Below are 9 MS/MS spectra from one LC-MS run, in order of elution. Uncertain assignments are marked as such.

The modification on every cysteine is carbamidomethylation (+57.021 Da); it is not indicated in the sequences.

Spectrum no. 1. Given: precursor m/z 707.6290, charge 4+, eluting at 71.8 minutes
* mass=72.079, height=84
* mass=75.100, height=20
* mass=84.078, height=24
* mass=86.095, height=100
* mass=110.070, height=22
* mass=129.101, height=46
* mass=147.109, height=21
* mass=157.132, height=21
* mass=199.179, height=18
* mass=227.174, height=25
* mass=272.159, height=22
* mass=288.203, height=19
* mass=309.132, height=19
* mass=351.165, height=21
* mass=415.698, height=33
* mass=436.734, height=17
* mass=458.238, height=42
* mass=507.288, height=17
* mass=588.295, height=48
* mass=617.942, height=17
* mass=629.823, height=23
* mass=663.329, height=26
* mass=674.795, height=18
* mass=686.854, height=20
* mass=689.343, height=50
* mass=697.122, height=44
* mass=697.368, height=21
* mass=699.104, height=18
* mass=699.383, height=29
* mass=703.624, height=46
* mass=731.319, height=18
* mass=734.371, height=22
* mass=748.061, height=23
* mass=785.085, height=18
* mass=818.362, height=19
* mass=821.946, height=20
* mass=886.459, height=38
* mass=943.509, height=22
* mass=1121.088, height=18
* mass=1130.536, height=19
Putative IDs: {"(carb)-ALNDHHVLLEGTLLKPNMVTPGSEAK": 0.30}
Interpreted peaks:
* mass=72.079, height=84 [imm V]
* mass=75.100, height=20 [?]
* mass=84.078, height=24 [?]
* mass=86.095, height=100 [imm L/I]
* mass=110.070, height=22 [imm H]
* mass=129.101, height=46 [y1-H2O]
* mass=147.109, height=21 [?]
* mass=157.132, height=21 [?]
* mass=199.179, height=18 [int LL-CO]
* mass=227.174, height=25 [int LL]
* mass=272.159, height=22 [int GTL]
* mass=288.203, height=19 [?]
* mass=309.132, height=19 [?]
* mass=351.165, height=21 [?]
* mass=415.698, height=33 [b7^2]
* mass=436.734, height=17 [?]
* mass=458.238, height=42 [?]
* mass=507.288, height=17 [?]
* mass=588.295, height=48 [y6]
* mass=617.942, height=17 [?]
* mass=629.823, height=23 [y12^2]
* mass=663.329, height=26 [b12-H2O^2]
* mass=674.795, height=18 [?]
* mass=686.854, height=20 [?]
* mass=689.343, height=50 [y7]
* mass=697.122, height=44 [?]
* mass=697.368, height=21 [?]
* mass=699.104, height=18 [?]
* mass=699.383, height=29 [?]
* mass=703.624, height=46 [?]
* mass=731.319, height=18 [b6]
* mass=734.371, height=22 [?]
* mass=748.061, height=23 [?]
* mass=785.085, height=18 [?]
* mass=818.362, height=19 [?]
* mass=821.946, height=20 [y16^2]
* mass=886.459, height=38 [y17^2]
* mass=943.509, height=22 [?]
* mass=1121.088, height=18 [?]
* mass=1130.536, height=19 [y11]

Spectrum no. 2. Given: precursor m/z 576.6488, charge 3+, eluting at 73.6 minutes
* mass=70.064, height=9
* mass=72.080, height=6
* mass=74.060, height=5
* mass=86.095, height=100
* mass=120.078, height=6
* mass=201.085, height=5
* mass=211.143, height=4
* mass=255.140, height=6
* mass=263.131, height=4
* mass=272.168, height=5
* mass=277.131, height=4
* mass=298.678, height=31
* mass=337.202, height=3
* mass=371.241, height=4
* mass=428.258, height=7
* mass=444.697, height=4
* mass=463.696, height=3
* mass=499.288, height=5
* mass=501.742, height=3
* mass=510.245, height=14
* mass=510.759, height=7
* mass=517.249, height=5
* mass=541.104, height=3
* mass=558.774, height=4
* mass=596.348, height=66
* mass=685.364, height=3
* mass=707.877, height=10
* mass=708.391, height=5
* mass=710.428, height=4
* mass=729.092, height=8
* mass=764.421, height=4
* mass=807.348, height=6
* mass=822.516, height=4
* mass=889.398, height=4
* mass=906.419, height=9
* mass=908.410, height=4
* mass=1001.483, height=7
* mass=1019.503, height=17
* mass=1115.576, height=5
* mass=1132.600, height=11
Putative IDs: {"EALEGADVVIIPAGVPR and a sodium ion in place of a proton (+21.982 Da), position not fixed by the fragments": 0.90}
Protein: Malate dehydrogenase (L484_018688, W9S9W9)
Interpreted peaks:
* mass=70.064, height=9 [imm P]
* mass=72.080, height=6 [imm V]
* mass=74.060, height=5 [?]
* mass=86.095, height=100 [imm L/I]
* mass=120.078, height=6 [?]
* mass=201.085, height=5 [b2]
* mass=211.143, height=4 [int IP]
* mass=255.140, height=6 [y2-NH3]
* mass=263.131, height=4 [?]
* mass=272.168, height=5 [y2]
* mass=277.131, height=4 [?]
* mass=298.678, height=31 [y6^2]
* mass=337.202, height=3 [?]
* mass=371.241, height=4 [y3]
* mass=428.258, height=7 [y4]
* mass=444.697, height=4 [?]
* mass=463.696, height=3 [?]
* mass=499.288, height=5 [y5]
* mass=501.742, height=3 [?]
* mass=510.245, height=14 [?]
* mass=510.759, height=7 [?]
* mass=517.249, height=5 [?]
* mass=541.104, height=3 [?]
* mass=558.774, height=4 [?]
* mass=596.348, height=66 [y6]
* mass=685.364, height=3 [?]
* mass=707.877, height=10 [y14^2]
* mass=708.391, height=5 [?]
* mass=710.428, height=4 [?]
* mass=729.092, height=8 [?]
* mass=764.421, height=4 [y15^2]
* mass=807.348, height=6 [b8]
* mass=822.516, height=4 [y8]
* mass=889.398, height=4 [?]
* mass=906.419, height=9 [b9]
* mass=908.410, height=4 [?]
* mass=1001.483, height=7 [b10-H2O]
* mass=1019.503, height=17 [b10]
* mass=1115.576, height=5 [?]
* mass=1132.600, height=11 [b11]

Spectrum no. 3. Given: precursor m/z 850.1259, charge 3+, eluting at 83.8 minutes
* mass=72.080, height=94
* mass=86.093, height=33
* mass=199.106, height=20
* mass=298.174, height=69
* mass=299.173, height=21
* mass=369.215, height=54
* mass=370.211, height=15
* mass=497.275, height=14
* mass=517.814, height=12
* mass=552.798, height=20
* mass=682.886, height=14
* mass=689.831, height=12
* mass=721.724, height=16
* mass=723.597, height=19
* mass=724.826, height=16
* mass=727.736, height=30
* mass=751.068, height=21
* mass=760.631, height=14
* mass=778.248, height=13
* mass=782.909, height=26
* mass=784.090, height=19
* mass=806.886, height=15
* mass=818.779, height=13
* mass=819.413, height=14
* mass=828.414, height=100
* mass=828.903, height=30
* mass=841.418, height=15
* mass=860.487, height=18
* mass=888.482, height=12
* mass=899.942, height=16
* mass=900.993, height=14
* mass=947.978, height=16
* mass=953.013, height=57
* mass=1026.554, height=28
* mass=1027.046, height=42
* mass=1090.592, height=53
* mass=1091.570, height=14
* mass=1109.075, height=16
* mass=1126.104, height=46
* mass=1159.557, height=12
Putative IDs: {"(fo)-AVVAQFNADQLLTDRPHVSALVR": 0.40}
Interpreted peaks:
* mass=72.080, height=94 [imm V]
* mass=86.093, height=33 [imm L/I]
* mass=199.106, height=20 [b2]
* mass=298.174, height=69 [b3]
* mass=299.173, height=21 [int VAQ]
* mass=369.215, height=54 [b4]
* mass=370.211, height=15 [?]
* mass=497.275, height=14 [b5]
* mass=517.814, height=12 [y9^2]
* mass=552.798, height=20 [?]
* mass=682.886, height=14 [?]
* mass=689.831, height=12 [?]
* mass=721.724, height=16 [?]
* mass=723.597, height=19 [?]
* mass=724.826, height=16 [?]
* mass=727.736, height=30 [?]
* mass=751.068, height=21 [y20^3]
* mass=760.631, height=14 [?]
* mass=778.248, height=13 [?]
* mass=782.909, height=26 [?]
* mass=784.090, height=19 [y21^3]
* mass=806.886, height=15 [?]
* mass=818.779, height=13 [?]
* mass=819.413, height=14 [?]
* mass=828.414, height=100 [?]
* mass=828.903, height=30 [?]
* mass=841.418, height=15 [?]
* mass=860.487, height=18 [y15^2]
* mass=888.482, height=12 [?]
* mass=899.942, height=16 [?]
* mass=900.993, height=14 [?]
* mass=947.978, height=16 [?]
* mass=953.013, height=57 [y17^2]
* mass=1026.554, height=28 [y18^2]
* mass=1027.046, height=42 [?]
* mass=1090.592, height=53 [y19^2]
* mass=1091.570, height=14 [?]
* mass=1109.075, height=16 [?]
* mass=1126.104, height=46 [y20^2]
* mass=1159.557, height=12 [?]

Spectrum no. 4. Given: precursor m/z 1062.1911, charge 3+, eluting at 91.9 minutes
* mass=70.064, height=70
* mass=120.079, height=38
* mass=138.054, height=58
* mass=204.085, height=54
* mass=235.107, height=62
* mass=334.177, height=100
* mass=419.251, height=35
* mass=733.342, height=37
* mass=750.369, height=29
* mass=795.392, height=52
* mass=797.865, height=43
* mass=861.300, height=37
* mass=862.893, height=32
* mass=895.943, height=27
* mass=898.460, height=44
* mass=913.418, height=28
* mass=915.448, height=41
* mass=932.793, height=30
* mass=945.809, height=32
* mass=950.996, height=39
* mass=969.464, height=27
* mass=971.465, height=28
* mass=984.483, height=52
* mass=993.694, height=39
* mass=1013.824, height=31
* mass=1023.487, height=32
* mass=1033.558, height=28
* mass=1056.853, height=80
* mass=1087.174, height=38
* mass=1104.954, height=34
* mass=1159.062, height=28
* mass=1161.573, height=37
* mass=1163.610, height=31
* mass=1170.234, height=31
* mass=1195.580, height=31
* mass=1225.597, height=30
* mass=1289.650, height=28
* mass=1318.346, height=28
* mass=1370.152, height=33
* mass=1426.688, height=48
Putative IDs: {"YAVICQENGLVPIVEPEILVDGPHDIEK, carrying a calcium ion in place of two protons (+37.947 Da) at an undetermined site": 0.40}
Interpreted peaks:
* mass=70.064, height=70 [imm P]
* mass=120.079, height=38 [?]
* mass=138.054, height=58 [?]
* mass=204.085, height=54 [?]
* mass=235.107, height=62 [b2]
* mass=334.177, height=100 [b3]
* mass=419.251, height=35 [?]
* mass=733.342, height=37 [?]
* mass=750.369, height=29 [y13^2]
* mass=795.392, height=52 [y7]
* mass=797.865, height=43 [?]
* mass=861.300, height=37 [?]
* mass=862.893, height=32 [?]
* mass=895.943, height=27 [?]
* mass=898.460, height=44 [?]
* mass=913.418, height=28 [?]
* mass=915.448, height=41 [?]
* mass=932.793, height=30 [?]
* mass=945.809, height=32 [?]
* mass=950.996, height=39 [?]
* mass=969.464, height=27 [y17^2]
* mass=971.465, height=28 [?]
* mass=984.483, height=52 [?]
* mass=993.694, height=39 [?]
* mass=1013.824, height=31 [?]
* mass=1023.487, height=32 [?]
* mass=1033.558, height=28 [?]
* mass=1056.853, height=80 [?]
* mass=1087.174, height=38 [?]
* mass=1104.954, height=34 [?]
* mass=1159.062, height=28 [?]
* mass=1161.573, height=37 [?]
* mass=1163.610, height=31 [?]
* mass=1170.234, height=31 [?]
* mass=1195.580, height=31 [?]
* mass=1225.597, height=30 [y22^2]
* mass=1289.650, height=28 [y23^2]
* mass=1318.346, height=28 [?]
* mass=1370.152, height=33 [?]
* mass=1426.688, height=48 [?]

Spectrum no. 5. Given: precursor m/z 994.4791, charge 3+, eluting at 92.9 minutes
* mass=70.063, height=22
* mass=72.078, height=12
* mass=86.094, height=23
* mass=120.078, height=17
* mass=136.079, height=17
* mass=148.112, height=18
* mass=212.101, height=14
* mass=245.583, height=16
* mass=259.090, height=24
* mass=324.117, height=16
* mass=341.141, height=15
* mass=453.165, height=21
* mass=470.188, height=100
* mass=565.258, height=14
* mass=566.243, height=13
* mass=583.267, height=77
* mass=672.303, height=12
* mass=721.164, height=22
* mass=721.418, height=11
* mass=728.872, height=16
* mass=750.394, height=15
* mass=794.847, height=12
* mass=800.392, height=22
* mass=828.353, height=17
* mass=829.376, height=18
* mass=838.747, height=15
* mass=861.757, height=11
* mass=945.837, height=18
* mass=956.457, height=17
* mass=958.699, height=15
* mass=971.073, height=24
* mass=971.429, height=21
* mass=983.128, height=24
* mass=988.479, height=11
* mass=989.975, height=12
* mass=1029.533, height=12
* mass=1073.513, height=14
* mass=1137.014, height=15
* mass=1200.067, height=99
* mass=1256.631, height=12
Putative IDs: {"NPEEIPWGETGADFVVESTGVFTD(me)KDK": 0.10, "NPEEIPWGETGADFVVESTGVFTDKD(me)K": 0.10, "NPEEIPWGETGAD(me)FVVESTGVFTDKDK": 0.05, "NPEEIPWGETGADFVVE(me)STGVFTDKDK": 0.05}
Interpreted peaks (first sequence):
* mass=70.063, height=22 [imm P]
* mass=72.078, height=12 [imm V]
* mass=86.094, height=23 [imm L/I]
* mass=120.078, height=17 [imm F]
* mass=136.079, height=17 [?]
* mass=148.112, height=18 [?]
* mass=212.101, height=14 [b2]
* mass=245.583, height=16 [?]
* mass=259.090, height=24 [int EE]
* mass=324.117, height=16 [b3-NH3]
* mass=341.141, height=15 [b3]
* mass=453.165, height=21 [b4-NH3]
* mass=470.188, height=100 [b4]
* mass=565.258, height=14 [b5-H2O]
* mass=566.243, height=13 [b5-NH3]
* mass=583.267, height=77 [b5]
* mass=672.303, height=12 [?]
* mass=721.164, height=22 [?]
* mass=721.418, height=11 [?]
* mass=728.872, height=16 [?]
* mass=750.394, height=15 [?]
* mass=794.847, height=12 [?]
* mass=800.392, height=22 [?]
* mass=828.353, height=17 [?]
* mass=829.376, height=18 [?]
* mass=838.747, height=15 [?]
* mass=861.757, height=11 [?]
* mass=945.837, height=18 [?]
* mass=956.457, height=17 [y18-H2O^2]
* mass=958.699, height=15 [?]
* mass=971.073, height=24 [?]
* mass=971.429, height=21 [?]
* mass=983.128, height=24 [?]
* mass=988.479, height=11 [precursor-H2O^3]
* mass=989.975, height=12 [?]
* mass=1029.533, height=12 [?]
* mass=1073.513, height=14 [?]
* mass=1137.014, height=15 [?]
* mass=1200.067, height=99 [y22^2]
* mass=1256.631, height=12 [y23^2]

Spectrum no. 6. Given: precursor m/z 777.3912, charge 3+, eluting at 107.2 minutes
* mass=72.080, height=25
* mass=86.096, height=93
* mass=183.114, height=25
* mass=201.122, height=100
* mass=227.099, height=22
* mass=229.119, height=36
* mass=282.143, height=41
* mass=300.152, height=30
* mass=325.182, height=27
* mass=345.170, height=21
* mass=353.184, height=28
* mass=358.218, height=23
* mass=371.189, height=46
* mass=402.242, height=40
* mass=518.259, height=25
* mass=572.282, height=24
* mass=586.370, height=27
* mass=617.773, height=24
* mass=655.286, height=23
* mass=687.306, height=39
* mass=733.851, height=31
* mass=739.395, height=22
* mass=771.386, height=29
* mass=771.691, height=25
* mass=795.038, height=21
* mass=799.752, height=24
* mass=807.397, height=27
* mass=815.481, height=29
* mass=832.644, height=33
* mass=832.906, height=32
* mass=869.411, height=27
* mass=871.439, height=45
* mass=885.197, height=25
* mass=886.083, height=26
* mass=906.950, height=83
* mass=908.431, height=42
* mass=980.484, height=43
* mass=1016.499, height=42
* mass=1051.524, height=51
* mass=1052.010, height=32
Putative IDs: {"EVAAFAQFGSDLDAATQALLNR with a sodium ion in place of a proton (+21.982 Da); the site is not settled": 0.40}
Interpreted peaks:
* mass=72.080, height=25 [imm V]
* mass=86.096, height=93 [imm L/I]
* mass=183.114, height=25 [?]
* mass=201.122, height=100 [a2]
* mass=227.099, height=22 [?]
* mass=229.119, height=36 [b2]
* mass=282.143, height=41 [b3-H2O]
* mass=300.152, height=30 [b3]
* mass=325.182, height=27 [?]
* mass=345.170, height=21 [?]
* mass=353.184, height=28 [b4-H2O]
* mass=358.218, height=23 [?]
* mass=371.189, height=46 [b4]
* mass=402.242, height=40 [y3]
* mass=518.259, height=25 [b5]
* mass=572.282, height=24 [?]
* mass=586.370, height=27 [y5]
* mass=617.773, height=24 [?]
* mass=655.286, height=23 [?]
* mass=687.306, height=39 [?]
* mass=733.851, height=31 [y14^2]
* mass=739.395, height=22 [?]
* mass=771.386, height=29 [precursor-H2O^3]
* mass=771.691, height=25 [?]
* mass=795.038, height=21 [?]
* mass=799.752, height=24 [?]
* mass=807.397, height=27 [y15^2]
* mass=815.481, height=29 [y7]
* mass=832.644, height=33 [?]
* mass=832.906, height=32 [?]
* mass=869.411, height=27 [?]
* mass=871.439, height=45 [y16^2]
* mass=885.197, height=25 [?]
* mass=886.083, height=26 [?]
* mass=906.950, height=83 [y17^2]
* mass=908.431, height=42 [?]
* mass=980.484, height=43 [y18^2]
* mass=1016.499, height=42 [?]
* mass=1051.524, height=51 [y20^2]
* mass=1052.010, height=32 [?]

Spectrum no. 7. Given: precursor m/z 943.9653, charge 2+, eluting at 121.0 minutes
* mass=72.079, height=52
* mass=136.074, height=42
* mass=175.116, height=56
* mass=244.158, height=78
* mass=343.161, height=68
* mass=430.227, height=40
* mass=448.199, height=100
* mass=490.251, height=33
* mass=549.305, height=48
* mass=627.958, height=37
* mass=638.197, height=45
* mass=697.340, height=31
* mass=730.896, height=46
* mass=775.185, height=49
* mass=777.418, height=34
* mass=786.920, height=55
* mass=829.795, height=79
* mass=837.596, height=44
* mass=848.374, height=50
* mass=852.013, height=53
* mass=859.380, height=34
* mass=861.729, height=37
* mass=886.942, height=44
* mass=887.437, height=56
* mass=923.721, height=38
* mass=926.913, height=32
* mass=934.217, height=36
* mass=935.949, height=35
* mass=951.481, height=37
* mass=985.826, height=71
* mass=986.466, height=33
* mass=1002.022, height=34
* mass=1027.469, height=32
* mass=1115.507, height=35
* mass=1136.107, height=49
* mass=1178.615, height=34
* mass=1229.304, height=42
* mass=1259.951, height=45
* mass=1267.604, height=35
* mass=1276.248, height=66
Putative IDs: {"DAEGQDVLLFIDNIFR and a sodium ion in place of a proton (+21.982 Da), position not fixed by the fragments": 0.30}
Interpreted peaks:
* mass=72.079, height=52 [imm V]
* mass=136.074, height=42 [?]
* mass=175.116, height=56 [y1]
* mass=244.158, height=78 [?]
* mass=343.161, height=68 [?]
* mass=430.227, height=40 [?]
* mass=448.199, height=100 [?]
* mass=490.251, height=33 [?]
* mass=549.305, height=48 [y4]
* mass=627.958, height=37 [?]
* mass=638.197, height=45 [b6]
* mass=697.340, height=31 [?]
* mass=730.896, height=46 [?]
* mass=775.185, height=49 [?]
* mass=777.418, height=34 [y6]
* mass=786.920, height=55 [?]
* mass=829.795, height=79 [?]
* mass=837.596, height=44 [?]
* mass=848.374, height=50 [?]
* mass=852.013, height=53 [?]
* mass=859.380, height=34 [?]
* mass=861.729, height=37 [?]
* mass=886.942, height=44 [?]
* mass=887.437, height=56 [?]
* mass=923.721, height=38 [?]
* mass=926.913, height=32 [?]
* mass=934.217, height=36 [?]
* mass=935.949, height=35 [?]
* mass=951.481, height=37 [?]
* mass=985.826, height=71 [?]
* mass=986.466, height=33 [?]
* mass=1002.022, height=34 [?]
* mass=1027.469, height=32 [?]
* mass=1115.507, height=35 [?]
* mass=1136.107, height=49 [?]
* mass=1178.615, height=34 [?]
* mass=1229.304, height=42 [?]
* mass=1259.951, height=45 [?]
* mass=1267.604, height=35 [?]
* mass=1276.248, height=66 [?]

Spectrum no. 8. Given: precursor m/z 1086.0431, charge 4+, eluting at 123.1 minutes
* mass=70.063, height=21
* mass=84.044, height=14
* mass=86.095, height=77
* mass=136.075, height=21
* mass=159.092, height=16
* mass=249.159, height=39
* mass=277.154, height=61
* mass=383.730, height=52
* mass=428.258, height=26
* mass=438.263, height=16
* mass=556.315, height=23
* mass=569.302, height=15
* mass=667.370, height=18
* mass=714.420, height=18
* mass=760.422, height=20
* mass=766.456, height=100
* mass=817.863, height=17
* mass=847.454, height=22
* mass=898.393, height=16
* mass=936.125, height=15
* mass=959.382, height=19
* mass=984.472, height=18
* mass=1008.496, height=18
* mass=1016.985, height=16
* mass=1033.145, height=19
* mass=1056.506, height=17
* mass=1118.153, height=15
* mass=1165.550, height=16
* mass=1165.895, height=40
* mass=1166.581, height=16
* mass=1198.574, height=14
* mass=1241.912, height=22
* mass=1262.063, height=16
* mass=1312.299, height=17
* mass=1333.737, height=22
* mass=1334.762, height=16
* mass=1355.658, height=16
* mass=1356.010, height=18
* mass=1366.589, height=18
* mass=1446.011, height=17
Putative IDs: {"LYIQTLDPADEDKFDFDILDTTTIWPEDLIPLQPVGR with a potassium ion in place of a proton (+37.956 Da) (unlocalised)": 0.40}
Interpreted peaks:
* mass=70.063, height=21 [imm P]
* mass=84.044, height=14 [imm E-H2O]
* mass=86.095, height=77 [imm L/I]
* mass=136.075, height=21 [imm Y]
* mass=159.092, height=16 [imm W]
* mass=249.159, height=39 [a2]
* mass=277.154, height=61 [b2]
* mass=383.730, height=52 [y7^2]
* mass=428.258, height=26 [y4]
* mass=438.263, height=16 [?]
* mass=556.315, height=23 [y5]
* mass=569.302, height=15 [?]
* mass=667.370, height=18 [y12^2]
* mass=714.420, height=18 [b6-H2O]
* mass=760.422, height=20 [y13^2]
* mass=766.456, height=100 [y7]
* mass=817.863, height=17 [?]
* mass=847.454, height=22 [b7]
* mass=898.393, height=16 [?]
* mass=936.125, height=15 [?]
* mass=959.382, height=19 [?]
* mass=984.472, height=18 [?]
* mass=1008.496, height=18 [?]
* mass=1016.985, height=16 [?]
* mass=1033.145, height=19 [?]
* mass=1056.506, height=17 [?]
* mass=1118.153, height=15 [?]
* mass=1165.550, height=16 [y30^3]
* mass=1165.895, height=40 [?]
* mass=1166.581, height=16 [?]
* mass=1198.574, height=14 [?]
* mass=1241.912, height=22 [?]
* mass=1262.063, height=16 [?]
* mass=1312.299, height=17 [?]
* mass=1333.737, height=22 [y12]
* mass=1334.762, height=16 [?]
* mass=1355.658, height=16 [y35^3]
* mass=1356.010, height=18 [?]
* mass=1366.589, height=18 [?]
* mass=1446.011, height=17 [?]

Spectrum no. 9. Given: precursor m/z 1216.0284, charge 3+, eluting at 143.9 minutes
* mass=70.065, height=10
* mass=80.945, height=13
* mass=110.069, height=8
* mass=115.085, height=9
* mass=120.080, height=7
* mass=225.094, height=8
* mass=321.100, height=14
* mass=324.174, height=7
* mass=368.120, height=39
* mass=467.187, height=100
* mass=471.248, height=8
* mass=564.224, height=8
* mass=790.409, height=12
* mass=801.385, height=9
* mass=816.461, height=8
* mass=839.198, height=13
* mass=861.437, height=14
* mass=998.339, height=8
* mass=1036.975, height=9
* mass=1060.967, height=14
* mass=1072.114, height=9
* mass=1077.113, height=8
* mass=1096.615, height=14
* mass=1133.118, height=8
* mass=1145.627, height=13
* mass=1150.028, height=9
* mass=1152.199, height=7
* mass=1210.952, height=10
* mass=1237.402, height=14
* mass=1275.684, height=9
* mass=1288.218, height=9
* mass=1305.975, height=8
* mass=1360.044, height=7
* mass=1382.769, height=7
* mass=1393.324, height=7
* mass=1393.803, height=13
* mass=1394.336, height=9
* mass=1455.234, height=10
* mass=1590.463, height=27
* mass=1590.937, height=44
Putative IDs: {"(fo)-DSHVPILAPLPIGFAVFLVHLATIPITGTGINPAR": 0.20, "DS(fo)HVPILAPLPIGFAVFLVHLATIPITGTGINPAR": 0.15}
Interpreted peaks (first sequence):
* mass=70.065, height=10 [imm P]
* mass=80.945, height=13 [?]
* mass=110.069, height=8 [imm H]
* mass=115.085, height=9 [?]
* mass=120.080, height=7 [imm F]
* mass=225.094, height=8 [b4-H2O^2]
* mass=321.100, height=14 [?]
* mass=324.174, height=7 [?]
* mass=368.120, height=39 [b3]
* mass=467.187, height=100 [b4]
* mass=471.248, height=8 [?]
* mass=564.224, height=8 [?]
* mass=790.409, height=12 [b7]
* mass=801.385, height=9 [?]
* mass=816.461, height=8 [y16^2]
* mass=839.198, height=13 [?]
* mass=861.437, height=14 [b8]
* mass=998.339, height=8 [?]
* mass=1036.975, height=9 [?]
* mass=1060.967, height=14 [?]
* mass=1072.114, height=9 [y21-H2O^2]
* mass=1077.113, height=8 [?]
* mass=1096.615, height=14 [y11]
* mass=1133.118, height=8 [?]
* mass=1145.627, height=13 [?]
* mass=1150.028, height=9 [?]
* mass=1152.199, height=7 [?]
* mass=1210.952, height=10 [?]
* mass=1237.402, height=14 [?]
* mass=1275.684, height=9 [?]
* mass=1288.218, height=9 [y25^2]
* mass=1305.975, height=8 [?]
* mass=1360.044, height=7 [?]
* mass=1382.769, height=7 [?]
* mass=1393.324, height=7 [y27^2]
* mass=1393.803, height=13 [?]
* mass=1394.336, height=9 [?]
* mass=1455.234, height=10 [?]
* mass=1590.463, height=27 [y31^2]
* mass=1590.937, height=44 [?]

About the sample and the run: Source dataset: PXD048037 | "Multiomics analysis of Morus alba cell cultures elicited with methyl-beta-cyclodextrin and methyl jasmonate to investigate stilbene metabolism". Sample: Morus alba. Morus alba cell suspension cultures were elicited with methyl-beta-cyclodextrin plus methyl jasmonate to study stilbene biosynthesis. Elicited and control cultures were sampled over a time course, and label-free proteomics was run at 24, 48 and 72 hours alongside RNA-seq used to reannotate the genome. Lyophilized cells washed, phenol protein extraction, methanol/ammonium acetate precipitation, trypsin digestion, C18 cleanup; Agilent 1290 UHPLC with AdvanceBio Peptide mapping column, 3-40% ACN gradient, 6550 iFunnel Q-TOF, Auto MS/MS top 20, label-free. The sample: material: suspension culture cells; extract: total protein, phenol extraction, tryptic digest; time: 48 h. Cleaved with trypsin. Mass spectrometer 6550 iFunnel Q-TOF LC/MS, fragmentation CID.